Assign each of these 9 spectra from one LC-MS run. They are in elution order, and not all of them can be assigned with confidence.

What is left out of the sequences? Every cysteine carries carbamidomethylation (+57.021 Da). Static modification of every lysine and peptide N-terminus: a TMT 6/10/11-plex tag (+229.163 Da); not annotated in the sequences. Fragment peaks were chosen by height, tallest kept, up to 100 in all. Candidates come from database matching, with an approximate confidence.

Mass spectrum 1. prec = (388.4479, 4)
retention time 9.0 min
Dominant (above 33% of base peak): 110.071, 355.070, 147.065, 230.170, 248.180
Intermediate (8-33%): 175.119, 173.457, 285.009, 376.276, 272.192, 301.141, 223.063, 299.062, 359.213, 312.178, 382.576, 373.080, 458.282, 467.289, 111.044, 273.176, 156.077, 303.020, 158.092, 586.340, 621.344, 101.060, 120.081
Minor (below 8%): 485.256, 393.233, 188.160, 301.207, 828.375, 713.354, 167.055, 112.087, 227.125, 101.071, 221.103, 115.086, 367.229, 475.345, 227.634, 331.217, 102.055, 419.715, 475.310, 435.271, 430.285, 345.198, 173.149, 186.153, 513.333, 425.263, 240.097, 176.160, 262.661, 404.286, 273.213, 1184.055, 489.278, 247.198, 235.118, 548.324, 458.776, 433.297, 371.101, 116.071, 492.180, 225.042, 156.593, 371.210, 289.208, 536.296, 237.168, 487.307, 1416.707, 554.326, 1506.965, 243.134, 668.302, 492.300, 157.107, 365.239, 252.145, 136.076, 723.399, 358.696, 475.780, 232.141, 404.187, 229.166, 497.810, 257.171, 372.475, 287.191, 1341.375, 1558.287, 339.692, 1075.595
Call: EVQHN(deam)CQLHR
Reliability: good, 95%
PTMs: deamidation on N5
Bond coverage: 8 of 9
Precursor neutral mass: 1549.762 Da
Ion assignments:
* 101.071 = immonium Q
* 102.055 = immonium E
* 110.071 = immonium H
* 112.087 = immonium R-17
* 156.593 = y(2)^2
* 157.107 = y(1)-18
* 158.092 = y(1)-17
* 175.119 = y(1)
* 230.170 = cleaved tag
* 312.178 = y(2)
* 331.217 = a(1)
* 359.213 = b(1)
* 419.715 = b(5)^2
* 425.263 = y(3)
* 430.285 = a(2)
* 458.282 = b(2)
* 536.296 = y(4)-17
* 586.340 = b(3)
* 713.354 = y(5)
* 723.399 = b(4)
* 828.375 = y(6)

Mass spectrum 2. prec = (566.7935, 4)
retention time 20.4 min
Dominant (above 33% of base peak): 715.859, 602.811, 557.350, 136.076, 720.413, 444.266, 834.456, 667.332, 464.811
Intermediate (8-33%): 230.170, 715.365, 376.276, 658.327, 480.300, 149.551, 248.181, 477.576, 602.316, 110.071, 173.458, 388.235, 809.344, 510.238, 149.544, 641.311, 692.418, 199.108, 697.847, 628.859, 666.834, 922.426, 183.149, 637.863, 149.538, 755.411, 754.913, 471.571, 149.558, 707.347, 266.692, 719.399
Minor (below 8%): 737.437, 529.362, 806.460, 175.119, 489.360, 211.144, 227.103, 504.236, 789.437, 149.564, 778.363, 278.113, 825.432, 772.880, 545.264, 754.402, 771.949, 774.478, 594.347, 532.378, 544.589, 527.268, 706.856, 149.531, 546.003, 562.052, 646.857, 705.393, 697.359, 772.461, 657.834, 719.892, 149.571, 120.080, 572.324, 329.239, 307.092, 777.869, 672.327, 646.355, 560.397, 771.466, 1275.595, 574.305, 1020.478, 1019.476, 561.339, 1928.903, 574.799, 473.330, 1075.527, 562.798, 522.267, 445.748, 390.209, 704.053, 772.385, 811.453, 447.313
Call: VDLYNPEGQQ(deam)DQDRK
Reliability: tentative, 50%
Runners-up: VDLYNPEGQ(deam)QDQDRK (tentative, 45%)
Same sequence; the site is what is uncertain.
Precursor neutral mass: 2263.145 Da
Ion assignments, taking the likeliest candidate:
* 136.076 = immonium Y
* 199.108 = int. PE-28
* 227.103 = int. PE
* 230.170 = cleaved tag
* 266.692 = y(2)^2
* 278.113 = int. YN
* 329.239 = b(1)
* 376.276 = y(1)
* 388.235 = y(4)^2
* 444.266 = b(2)
* 445.748 = y(5)^2
* 477.576 = y(10)^3
* 532.378 = y(2)
* 557.350 = b(3)
* 574.305 = y(7)^2
* 602.811 = y(8)^2
* 658.327 = y(9)-18^2
* 667.332 = y(9)^2
* 692.418 = a(4)
* 706.856 = y(10)-18^2
* 707.347 = y(10)-17^2
* 715.859 = y(10)^2
* 720.413 = b(4)
* 772.880 = y(11)^2
* 806.460 = a(5)
* 834.456 = b(5)

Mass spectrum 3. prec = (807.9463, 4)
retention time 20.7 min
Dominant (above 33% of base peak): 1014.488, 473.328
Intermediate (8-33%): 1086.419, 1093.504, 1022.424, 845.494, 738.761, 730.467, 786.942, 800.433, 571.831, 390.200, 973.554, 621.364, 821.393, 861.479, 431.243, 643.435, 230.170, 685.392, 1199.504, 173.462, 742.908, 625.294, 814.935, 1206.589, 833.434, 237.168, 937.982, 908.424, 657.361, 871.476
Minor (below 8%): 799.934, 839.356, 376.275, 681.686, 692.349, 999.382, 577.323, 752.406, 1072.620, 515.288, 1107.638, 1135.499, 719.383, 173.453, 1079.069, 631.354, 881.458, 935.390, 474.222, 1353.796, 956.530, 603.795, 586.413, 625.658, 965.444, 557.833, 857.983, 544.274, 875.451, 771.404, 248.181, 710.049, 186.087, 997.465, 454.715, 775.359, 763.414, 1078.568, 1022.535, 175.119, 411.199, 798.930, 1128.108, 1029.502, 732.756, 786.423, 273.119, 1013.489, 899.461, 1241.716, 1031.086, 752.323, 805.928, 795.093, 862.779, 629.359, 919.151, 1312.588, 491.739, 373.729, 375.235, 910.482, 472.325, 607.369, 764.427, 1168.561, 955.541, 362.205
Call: CPGINQDPGPHKDPALVQDSGLPK selected as M+1
Reliability: firm, 99%
PTMs: only the fixed ones
Bond coverage: 17 of 23
Precursor neutral mass: 3227.756 Da (M+1 peak)
Ion assignments:
* 230.170 = cleaved tag
* 237.168 = y(2)^2
* 362.205 = a(1)
* 376.275 = y(1)
* 390.200 = b(1)
* 473.328 = y(2)
* 544.274 = b(3)
* 586.413 = y(3)
* 625.294 = int. PGINQD
* 625.658 = b(13)^3
* 643.435 = y(4)
* 657.361 = b(4)
* 681.686 = b(15)^3
* 719.383 = b(16)^3
* 730.467 = y(5)
* 738.761 = y(17)^3
* 752.406 = b(17)^3
* 771.404 = b(5)
* 795.093 = b(18)^3
* 833.434 = b(19)^3
* 845.494 = y(6)
* 861.479 = int. PGPHKD
* 881.458 = b(21)^3
* 899.461 = b(6)
* 919.151 = b(22)^3
* 937.982 = b(13)^2
* 955.541 = y(7)-18
* 956.530 = y(7)-17
* 973.554 = y(7)
* 997.465 = b(7)-17
* 1014.488 = b(7)
* 1072.620 = y(8)
* 1078.568 = b(16)^2
* 1079.069 = b(16)^2 isotope
* 1107.638 = y(17)^2
* 1128.108 = b(17)^2
* 1168.561 = b(9)
* 1353.796 = y(11)

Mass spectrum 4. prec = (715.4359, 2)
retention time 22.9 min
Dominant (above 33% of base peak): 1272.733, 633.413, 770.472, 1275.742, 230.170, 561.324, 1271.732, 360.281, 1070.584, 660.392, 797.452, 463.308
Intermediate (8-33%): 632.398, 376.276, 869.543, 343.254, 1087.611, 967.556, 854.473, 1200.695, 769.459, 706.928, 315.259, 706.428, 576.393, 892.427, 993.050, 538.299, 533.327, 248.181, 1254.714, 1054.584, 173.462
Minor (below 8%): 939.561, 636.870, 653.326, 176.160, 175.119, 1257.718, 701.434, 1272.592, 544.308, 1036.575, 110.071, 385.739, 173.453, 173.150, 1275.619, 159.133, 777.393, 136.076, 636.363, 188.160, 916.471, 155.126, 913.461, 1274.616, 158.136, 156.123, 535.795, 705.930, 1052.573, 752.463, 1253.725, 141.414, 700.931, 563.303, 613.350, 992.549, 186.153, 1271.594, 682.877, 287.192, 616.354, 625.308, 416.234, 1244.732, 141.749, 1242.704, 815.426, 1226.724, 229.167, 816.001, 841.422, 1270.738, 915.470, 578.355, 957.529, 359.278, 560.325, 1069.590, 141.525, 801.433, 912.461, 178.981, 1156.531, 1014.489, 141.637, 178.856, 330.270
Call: LW(diox)VHGLSK
Reliability: good, 90%
PTMs: dioxidation on W2
Bond coverage: 7 of 7
Precursor neutral mass: 1428.857 Da
Ion assignments:
* 110.071 = immonium H
* 230.170 = cleaved tag
* 315.259 = a(1)
* 343.254 = b(1)
* 376.276 = y(1)
* 385.739 = y(5)^2
* 463.308 = y(2)
* 533.327 = a(2)
* 535.795 = y(7)-17^2
* 544.308 = y(7)^2
* 561.324 = b(2)
* 576.393 = y(3)
* 632.398 = a(3)
* 633.413 = y(4)
* 660.392 = b(3)
* 706.428 = parent-18^2
* 706.928 = parent-18^2 isotope
* 752.463 = y(5)-18
* 769.459 = a(4)
* 770.472 = y(5)
* 797.452 = b(4)
* 854.473 = b(5)
* 869.543 = y(6)
* 939.561 = a(6)
* 967.556 = b(6)
* 1036.575 = b(7)-18
* 1054.584 = b(7)
* 1069.590 = y(7)-18
* 1070.584 = y(7)-17
* 1087.611 = y(7)

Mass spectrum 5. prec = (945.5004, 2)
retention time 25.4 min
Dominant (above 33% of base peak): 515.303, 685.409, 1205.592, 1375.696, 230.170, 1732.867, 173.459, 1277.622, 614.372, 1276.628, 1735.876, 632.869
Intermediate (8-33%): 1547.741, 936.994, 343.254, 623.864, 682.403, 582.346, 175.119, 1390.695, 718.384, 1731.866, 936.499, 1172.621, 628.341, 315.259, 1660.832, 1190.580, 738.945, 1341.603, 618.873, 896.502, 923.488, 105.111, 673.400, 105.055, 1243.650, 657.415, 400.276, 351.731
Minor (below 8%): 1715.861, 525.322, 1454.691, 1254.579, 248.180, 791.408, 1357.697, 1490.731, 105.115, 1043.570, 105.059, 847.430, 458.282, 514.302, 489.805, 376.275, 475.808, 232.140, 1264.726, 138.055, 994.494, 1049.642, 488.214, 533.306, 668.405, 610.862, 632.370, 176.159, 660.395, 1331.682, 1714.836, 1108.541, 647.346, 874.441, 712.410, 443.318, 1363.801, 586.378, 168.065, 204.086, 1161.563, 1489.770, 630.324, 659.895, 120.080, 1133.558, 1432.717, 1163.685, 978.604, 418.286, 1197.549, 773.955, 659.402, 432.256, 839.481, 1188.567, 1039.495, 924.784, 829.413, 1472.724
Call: LGDVAPNFEANTTVGR
Reliability: firm, 99%
PTMs: only the fixed ones
Bond coverage: 14 of 15
Precursor neutral mass: 1888.986 Da
Ion assignments:
* 120.080 = immonium F
* 175.119 = y(1)
* 230.170 = cleaved tag
* 232.140 = y(2)
* 315.259 = a(1)
* 343.254 = b(1)
* 400.276 = b(2)
* 432.256 = y(4)
* 488.214 = int. PNFE
* 515.303 = b(3)
* 533.306 = y(5)
* 586.378 = a(4)
* 614.372 = b(4)
* 630.324 = y(6)-17
* 647.346 = y(6)
* 657.415 = a(5)
* 685.409 = b(5)
* 718.384 = y(7)
* 829.413 = y(8)-18
* 847.430 = y(8)
* 896.502 = b(7)
* 936.499 = parent-18^2
* 936.994 = parent-17^2
* 994.494 = y(9)
* 1043.570 = b(8)
* 1108.541 = y(10)
* 1172.621 = b(9)
* 1188.567 = y(11)-17
* 1205.592 = y(11)
* 1243.650 = b(10)
* 1276.628 = y(12)
* 1277.622 = y(12) isotope
* 1357.697 = b(11)
* 1375.696 = y(13)
* 1472.724 = y(14)-18
* 1490.731 = y(14)
* 1547.741 = y(15)

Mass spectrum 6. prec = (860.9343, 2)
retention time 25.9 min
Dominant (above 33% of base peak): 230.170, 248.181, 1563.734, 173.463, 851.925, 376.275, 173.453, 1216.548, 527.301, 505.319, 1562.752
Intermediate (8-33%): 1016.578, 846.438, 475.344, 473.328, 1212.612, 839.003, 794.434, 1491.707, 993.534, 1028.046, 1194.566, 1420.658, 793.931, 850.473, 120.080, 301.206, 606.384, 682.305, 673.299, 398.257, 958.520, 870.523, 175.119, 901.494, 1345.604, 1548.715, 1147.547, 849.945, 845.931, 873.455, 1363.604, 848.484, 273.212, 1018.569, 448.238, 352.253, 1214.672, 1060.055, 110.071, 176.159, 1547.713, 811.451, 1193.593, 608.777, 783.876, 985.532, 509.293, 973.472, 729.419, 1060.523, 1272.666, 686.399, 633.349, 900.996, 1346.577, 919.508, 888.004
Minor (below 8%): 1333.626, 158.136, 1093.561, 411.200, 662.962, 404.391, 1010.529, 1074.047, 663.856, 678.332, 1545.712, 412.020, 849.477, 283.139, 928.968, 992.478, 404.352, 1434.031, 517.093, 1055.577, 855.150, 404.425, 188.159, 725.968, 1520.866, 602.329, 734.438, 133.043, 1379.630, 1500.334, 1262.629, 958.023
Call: ASWSSLSMDEK, carrying a sodium ion in place of a proton (+21.982 Da) at an undetermined site
Reliability: good, 90%
Precursor neutral mass: 1719.854 Da
Ion assignments:
* 230.170 = cleaved tag
* 273.212 = a(1)
* 301.206 = b(1)
* 376.275 = y(1)
* 505.319 = y(2)
* 851.925 = parent-18^2
* 1060.523 = y(7)
* 1147.547 = y(8)
* 1216.548 = b(9)
* 1333.626 = y(9)
* 1420.658 = y(10)

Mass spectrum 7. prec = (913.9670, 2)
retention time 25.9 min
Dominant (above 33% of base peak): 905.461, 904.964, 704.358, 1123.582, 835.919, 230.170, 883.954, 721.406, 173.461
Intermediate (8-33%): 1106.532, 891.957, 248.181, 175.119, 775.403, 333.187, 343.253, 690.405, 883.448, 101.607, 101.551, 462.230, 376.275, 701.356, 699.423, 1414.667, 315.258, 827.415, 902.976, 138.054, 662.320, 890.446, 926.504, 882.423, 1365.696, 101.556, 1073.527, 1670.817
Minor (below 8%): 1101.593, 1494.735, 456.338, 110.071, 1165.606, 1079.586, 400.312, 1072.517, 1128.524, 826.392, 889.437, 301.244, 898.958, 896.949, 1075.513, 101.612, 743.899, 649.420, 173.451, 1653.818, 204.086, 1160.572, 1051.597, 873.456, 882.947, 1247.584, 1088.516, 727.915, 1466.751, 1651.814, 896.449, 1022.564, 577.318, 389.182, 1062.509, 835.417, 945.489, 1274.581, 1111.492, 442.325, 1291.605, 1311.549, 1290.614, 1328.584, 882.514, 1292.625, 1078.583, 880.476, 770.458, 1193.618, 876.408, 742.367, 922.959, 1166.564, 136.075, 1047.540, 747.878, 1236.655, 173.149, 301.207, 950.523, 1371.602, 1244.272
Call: ILGADTSVDLEETGR and a sodium ion in place of a proton (+21.982 Da), position not fixed by the fragments
Reliability: good, 90%
Precursor neutral mass: 1825.919 Da
Ion assignments:
* 175.119 = y(1)
* 230.170 = cleaved tag
* 315.258 = a(1)
* 333.187 = y(3)
* 343.253 = b(1)
* 456.338 = b(2)
* 462.230 = y(4)
* 704.358 = y(6)
* 721.406 = b(5)
* 904.964 = parent-18^2
* 905.461 = parent-17^2
* 1088.516 = y(10)-18
* 1106.532 = y(10)
* 1123.582 = b(9)
* 1236.655 = b(10)
* 1365.696 = b(11)
* 1371.602 = y(13)
* 1466.751 = a(12)
* 1494.735 = b(12)

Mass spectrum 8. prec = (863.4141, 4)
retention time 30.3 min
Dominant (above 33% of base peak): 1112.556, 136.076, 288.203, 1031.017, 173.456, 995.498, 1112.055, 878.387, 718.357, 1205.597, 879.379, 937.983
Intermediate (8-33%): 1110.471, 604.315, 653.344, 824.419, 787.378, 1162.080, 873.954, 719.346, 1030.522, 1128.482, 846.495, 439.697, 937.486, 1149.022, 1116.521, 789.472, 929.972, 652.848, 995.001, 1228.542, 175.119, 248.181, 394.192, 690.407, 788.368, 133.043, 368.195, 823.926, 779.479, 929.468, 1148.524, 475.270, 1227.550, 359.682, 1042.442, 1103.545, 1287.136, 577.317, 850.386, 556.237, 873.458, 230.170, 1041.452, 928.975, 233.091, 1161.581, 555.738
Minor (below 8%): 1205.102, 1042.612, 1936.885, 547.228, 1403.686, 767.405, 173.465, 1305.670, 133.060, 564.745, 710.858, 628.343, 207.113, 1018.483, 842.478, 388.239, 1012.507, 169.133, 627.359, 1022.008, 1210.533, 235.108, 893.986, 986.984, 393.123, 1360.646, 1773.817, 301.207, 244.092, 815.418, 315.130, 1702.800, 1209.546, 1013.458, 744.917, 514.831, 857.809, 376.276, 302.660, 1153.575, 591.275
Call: ASSENCYSVYADQVNIDYLMNRPQN(deam)LR
Reliability: good, 85%
Runners-up: ASSENCYSVYADQVNIDYLMN(deam)RPQNLR (speculative, 10%)
Same sequence; the site is what is uncertain.
PTMs: deamidation on N25
Bond coverage: 20 of 26
Precursor neutral mass: 3449.627 Da
Ion assignments, taking the likeliest candidate:
* 133.043 = immonium C(cam)
* 136.076 = immonium Y
* 175.119 = y(1)
* 207.113 = int. YA-28
* 230.170 = cleaved tag
* 235.108 = int. YA
* 244.092 = int. EN
* 288.203 = y(2)
* 301.207 = b(1)
* 315.130 = int. ADQ
* 388.239 = b(2)
* 475.270 = b(3)
* 604.315 = b(4)
* 628.343 = y(5)
* 653.344 = y(10)^2
* 710.858 = y(11)^2
* 718.357 = b(5)
* 767.405 = y(12)^2
* 788.368 = y(26)^4
* 815.418 = y(13)-18^2
* 824.419 = y(13)^2
* 873.954 = y(14)^2
* 878.387 = b(6)
* 928.975 = y(15)-18^2
* 929.468 = y(15)-17^2
* 929.972 = y(15)-17^2 isotope
* 937.983 = y(15)^2
* 986.984 = y(16)-17^2
* 995.498 = y(16)^2
* 1012.507 = y(8)-17
* 1013.458 = a(7)
* 1022.008 = y(17)-18^2
* 1031.017 = y(17)^2
* 1041.452 = b(7)
* 1103.545 = y(18)-18^2
* 1110.471 = b(8)-18
* 1112.556 = y(18)^2
* 1128.482 = b(8)
* 1153.575 = y(19)-17^2
* 1162.080 = y(19)^2
* 1205.597 = y(20)^2
* 1209.546 = b(9)-18
* 1210.533 = b(9)-17
* 1227.550 = b(9)
* 1287.136 = y(21)^2
* 1305.670 = y(10)
* 1403.686 = y(11)-17

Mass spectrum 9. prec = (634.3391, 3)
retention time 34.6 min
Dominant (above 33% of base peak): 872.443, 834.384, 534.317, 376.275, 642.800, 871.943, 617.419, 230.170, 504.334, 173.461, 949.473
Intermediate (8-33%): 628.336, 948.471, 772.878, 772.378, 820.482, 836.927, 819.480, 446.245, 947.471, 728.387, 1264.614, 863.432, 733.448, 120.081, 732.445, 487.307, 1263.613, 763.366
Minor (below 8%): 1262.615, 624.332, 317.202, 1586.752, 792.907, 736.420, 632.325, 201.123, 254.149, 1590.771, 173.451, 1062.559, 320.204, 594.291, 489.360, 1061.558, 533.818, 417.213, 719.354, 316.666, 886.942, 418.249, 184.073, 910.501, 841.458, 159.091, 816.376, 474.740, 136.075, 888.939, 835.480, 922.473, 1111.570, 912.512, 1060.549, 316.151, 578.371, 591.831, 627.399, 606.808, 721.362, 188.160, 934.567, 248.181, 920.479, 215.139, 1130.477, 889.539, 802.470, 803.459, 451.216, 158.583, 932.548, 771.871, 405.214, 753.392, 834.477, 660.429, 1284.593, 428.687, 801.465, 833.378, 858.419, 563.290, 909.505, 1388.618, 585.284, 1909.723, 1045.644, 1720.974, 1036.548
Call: no confident match
Precursor neutral mass: 1899.995 Da

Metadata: Origin (species): Homo sapiens. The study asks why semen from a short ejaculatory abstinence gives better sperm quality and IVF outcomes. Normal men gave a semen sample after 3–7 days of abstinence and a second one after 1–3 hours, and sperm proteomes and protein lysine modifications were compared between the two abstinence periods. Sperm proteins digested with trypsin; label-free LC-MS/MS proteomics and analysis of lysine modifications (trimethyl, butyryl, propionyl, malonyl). Sample conditions: material: sperm from semen; clinical group: normal. Protease: trypsin. Fragmentation: HCD; instrument: Orbitrap Fusion.